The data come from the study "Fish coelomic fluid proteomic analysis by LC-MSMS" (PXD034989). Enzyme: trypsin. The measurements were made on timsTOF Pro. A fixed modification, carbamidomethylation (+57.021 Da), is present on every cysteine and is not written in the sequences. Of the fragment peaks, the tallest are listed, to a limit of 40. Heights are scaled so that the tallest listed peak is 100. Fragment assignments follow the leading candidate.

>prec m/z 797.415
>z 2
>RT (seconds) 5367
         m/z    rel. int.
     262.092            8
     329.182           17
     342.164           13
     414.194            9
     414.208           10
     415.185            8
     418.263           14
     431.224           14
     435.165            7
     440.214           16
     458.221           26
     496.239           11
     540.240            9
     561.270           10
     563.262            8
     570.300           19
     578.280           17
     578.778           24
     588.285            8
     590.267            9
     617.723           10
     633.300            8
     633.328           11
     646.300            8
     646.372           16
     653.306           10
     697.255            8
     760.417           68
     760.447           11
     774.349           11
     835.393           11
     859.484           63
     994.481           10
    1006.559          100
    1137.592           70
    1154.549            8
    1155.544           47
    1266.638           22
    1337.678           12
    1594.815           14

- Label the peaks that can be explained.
  y4 (418.26) | y6 +EV (646.37) | y7 +N (760.42) | y8 +V (859.48) | y9 +F (1006.56) | y10 +M (1137.59) | y11^2 +Q (633.33) | b4 (329.18) | b6 +QM (588.29) | b5-17 (440.21) | internal NEVA (414.19)

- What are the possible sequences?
  SGLAQMFVNEVASIK
Certainty: 0.99
Not ruled out: none

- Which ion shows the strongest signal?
  m/z 1006.559 is identified as y9, representing the last 9 residues (FVNEVASIK), charge 1+.